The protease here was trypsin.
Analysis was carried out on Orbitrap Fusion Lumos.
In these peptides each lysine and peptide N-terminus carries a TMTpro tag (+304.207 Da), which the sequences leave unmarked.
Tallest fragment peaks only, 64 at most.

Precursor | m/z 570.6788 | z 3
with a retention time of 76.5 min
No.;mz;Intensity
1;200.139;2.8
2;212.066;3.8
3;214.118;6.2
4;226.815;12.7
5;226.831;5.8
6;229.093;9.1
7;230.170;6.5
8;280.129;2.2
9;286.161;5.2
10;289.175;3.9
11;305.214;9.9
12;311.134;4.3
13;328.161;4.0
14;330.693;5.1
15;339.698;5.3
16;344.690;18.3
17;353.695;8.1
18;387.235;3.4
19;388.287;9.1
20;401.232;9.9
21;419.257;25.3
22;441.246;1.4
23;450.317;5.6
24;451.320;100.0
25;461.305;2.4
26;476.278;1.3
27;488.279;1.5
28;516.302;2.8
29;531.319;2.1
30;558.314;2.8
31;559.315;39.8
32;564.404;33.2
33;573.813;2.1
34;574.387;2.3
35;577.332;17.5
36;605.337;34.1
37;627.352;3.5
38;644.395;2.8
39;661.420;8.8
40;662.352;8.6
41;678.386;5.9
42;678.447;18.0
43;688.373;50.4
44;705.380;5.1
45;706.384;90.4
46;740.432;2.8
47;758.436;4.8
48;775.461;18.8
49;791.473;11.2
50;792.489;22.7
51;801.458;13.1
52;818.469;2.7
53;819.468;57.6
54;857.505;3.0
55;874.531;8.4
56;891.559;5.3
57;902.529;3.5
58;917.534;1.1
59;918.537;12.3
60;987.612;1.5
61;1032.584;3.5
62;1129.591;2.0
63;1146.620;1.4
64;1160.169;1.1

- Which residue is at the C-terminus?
  The residue is lysine (K).

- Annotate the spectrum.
  214.118 -> internal VN | 229.093 -> internal NN | 305.214 -> intact tag | 328.161 -> internal VNN | 419.257 -> b1 | 441.246 -> internal IVNN | 451.320 -> y1 | 564.404 -> y2 | 605.337 -> b2 | 661.420 -> y3-NH3 | 678.386 -> a3 | 678.447 -> y3 | 688.373 -> b3-H2O | 706.384 -> b3 | 775.461 -> y4-NH3 | 791.473 -> a4 | 792.489 -> y4 | 801.458 -> b4-H2O | 819.468 -> b4 | 874.531 -> y5-NH3 | 891.559 -> y5 | 918.537 -> b5 | 987.612 -> y6-NH3 | 1032.584 -> b6 | 1129.591 -> b7-NH3 | 1146.620 -> b7

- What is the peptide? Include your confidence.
  NWTIVNNLK
Posterior probability: 99%
Other contenders: -

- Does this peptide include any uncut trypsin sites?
  No, none.

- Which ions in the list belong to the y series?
  y1, y2, y3, y4 and y5.

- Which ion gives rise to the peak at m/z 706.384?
  The signal at m/z 706.384 corresponds to b3, namely the first 3 residues (NWT), charge 1+.

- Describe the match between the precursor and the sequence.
  The calculated m/z is 570.6780, so the error is +1.4 ppm.